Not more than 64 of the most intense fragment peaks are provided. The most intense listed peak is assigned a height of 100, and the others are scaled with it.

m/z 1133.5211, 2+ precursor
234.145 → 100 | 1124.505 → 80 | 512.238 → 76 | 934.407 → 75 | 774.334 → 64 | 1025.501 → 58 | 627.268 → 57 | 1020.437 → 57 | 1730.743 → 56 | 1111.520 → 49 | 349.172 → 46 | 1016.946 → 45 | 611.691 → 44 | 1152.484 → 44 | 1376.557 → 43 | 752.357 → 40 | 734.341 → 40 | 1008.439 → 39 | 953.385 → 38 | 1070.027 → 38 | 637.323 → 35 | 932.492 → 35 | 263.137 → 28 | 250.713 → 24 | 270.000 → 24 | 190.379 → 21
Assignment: none found

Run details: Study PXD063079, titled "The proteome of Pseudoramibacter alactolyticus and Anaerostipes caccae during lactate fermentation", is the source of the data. The study's record names Anaerostipes caccae and Pseudoramibacter alactolyticus. The sample: material: cells; time: mid-exponential phase. Peptides were produced with trypsin as the protease. Instrument: Q Exactive, HCD.